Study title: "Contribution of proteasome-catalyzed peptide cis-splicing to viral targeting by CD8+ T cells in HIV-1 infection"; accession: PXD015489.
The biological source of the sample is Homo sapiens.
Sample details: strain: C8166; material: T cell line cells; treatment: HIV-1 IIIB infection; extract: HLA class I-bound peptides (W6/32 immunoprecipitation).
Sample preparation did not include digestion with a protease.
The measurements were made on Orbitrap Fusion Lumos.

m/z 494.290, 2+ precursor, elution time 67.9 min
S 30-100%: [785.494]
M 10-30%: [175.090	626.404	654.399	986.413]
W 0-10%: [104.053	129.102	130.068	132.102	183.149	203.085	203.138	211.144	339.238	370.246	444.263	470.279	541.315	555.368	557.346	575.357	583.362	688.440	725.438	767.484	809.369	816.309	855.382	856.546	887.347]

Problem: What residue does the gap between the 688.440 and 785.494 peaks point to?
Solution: The distance between the peaks is 97.054, which fits the residue mass of proline (P), 97.053.

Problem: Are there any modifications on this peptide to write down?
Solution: None to report.

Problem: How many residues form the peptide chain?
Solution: A total of 9 residues.

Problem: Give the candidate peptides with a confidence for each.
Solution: MAPLKMLAL
Confidence: confident, 98%

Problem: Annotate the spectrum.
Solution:
132.10 y1+
203.14 y2+
575.36 y5+
688.44 y6+
785.49 y7+
203.09 b2+
541.32 b5+
175.09 a2+
183.15 internal-PL-CO
211.14 internal-PL
339.24 internal-PLK
444.26 internal-KMLA
470.28 internal-PLKM
583.36 internal-PLKML
654.40 internal-PLKMLA
104.05 immonium M

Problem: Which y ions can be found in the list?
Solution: y1, y2, y5, y6 and y7.

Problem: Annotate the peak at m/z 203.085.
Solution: m/z 203.085 represents b2+, namely the first 2 residues (MA), charge 1+.

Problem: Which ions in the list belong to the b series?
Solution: b2 and b5.

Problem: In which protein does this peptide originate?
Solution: C-C motif chemokine 17 (CCL17, Q92583), residues 1 to 9.